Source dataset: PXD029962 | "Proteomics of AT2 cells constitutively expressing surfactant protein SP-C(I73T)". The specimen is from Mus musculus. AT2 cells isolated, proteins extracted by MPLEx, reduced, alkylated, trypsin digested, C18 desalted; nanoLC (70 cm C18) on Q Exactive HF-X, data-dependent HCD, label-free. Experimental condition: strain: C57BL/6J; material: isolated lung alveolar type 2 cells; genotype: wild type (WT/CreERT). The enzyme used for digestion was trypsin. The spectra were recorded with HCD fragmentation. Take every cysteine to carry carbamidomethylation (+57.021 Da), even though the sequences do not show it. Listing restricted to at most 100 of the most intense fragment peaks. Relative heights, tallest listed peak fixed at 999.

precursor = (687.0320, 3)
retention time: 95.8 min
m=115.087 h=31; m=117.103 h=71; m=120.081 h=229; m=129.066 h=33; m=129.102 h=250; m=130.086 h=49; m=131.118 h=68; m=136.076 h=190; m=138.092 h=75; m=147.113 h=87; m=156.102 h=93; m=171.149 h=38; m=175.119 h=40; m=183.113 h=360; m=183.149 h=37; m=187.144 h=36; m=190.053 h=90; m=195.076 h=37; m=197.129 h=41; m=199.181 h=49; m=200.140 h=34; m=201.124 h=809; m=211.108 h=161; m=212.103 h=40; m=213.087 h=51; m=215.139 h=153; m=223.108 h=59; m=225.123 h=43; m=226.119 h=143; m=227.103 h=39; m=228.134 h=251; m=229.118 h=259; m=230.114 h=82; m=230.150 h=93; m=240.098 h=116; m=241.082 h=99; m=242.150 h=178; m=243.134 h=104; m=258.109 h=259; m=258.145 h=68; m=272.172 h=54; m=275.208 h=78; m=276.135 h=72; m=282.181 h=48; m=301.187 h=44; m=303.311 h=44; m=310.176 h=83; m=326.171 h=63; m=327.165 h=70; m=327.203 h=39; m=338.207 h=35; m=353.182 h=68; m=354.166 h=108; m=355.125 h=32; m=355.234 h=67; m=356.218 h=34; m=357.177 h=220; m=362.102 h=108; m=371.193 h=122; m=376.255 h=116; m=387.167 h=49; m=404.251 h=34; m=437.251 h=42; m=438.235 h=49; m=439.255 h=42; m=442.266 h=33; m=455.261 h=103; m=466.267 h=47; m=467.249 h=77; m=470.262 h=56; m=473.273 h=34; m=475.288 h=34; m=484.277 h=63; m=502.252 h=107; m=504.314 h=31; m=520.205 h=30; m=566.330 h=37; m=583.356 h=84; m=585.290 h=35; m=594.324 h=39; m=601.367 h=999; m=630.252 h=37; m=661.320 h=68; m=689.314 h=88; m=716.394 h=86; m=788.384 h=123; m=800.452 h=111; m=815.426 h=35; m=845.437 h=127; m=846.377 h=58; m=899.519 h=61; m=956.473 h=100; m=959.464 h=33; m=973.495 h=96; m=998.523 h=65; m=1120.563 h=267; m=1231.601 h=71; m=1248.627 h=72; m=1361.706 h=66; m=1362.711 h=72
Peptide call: EVVQEILQFQEDPQTKK (99%)
Modifications: none
Elemental formula: C91H147N23O31
Calculated monoisotopic mass: 2058.0633 Da
Fragment matches: {"147.113": "y1", "275.208": "y2", "376.255": "y3", "504.314": "y4", "601.367": "y5", "301.187": "y5++", "716.394": "y6", "845.437": "y7", "973.495": "y8", "1120.563": "y9", "1248.627": "y10", "1361.706": "y11", "229.118": "b2", "585.290": "b5", "129.102": "y1-H2O", "130.086": "y1-NH3", "583.356": "y5-H2O", "956.473": "y8-NH3", "1231.601": "y10-NH3", "211.108": "b2-H2O", "310.176": "b3-H2O", "438.235": "b4-H2O", "201.124": "a2", "327.165": "int(PQT)", "327.203": "int(VVQ)", "338.207": "int(EIL-H2O)", "353.182": "int(QEI-H2O)", "355.234": "int(ILQ)", "356.218": "int(EIL)", "357.177": "int(VQE)", "371.193": "int(QEI)", "455.261": "int(PQTK)", "470.262": "int(VQEI)", "484.277": "int(QEIL)", "520.205": "int(FQED)", "120.081": "F immonium", "1362.711": "y11 iso1"}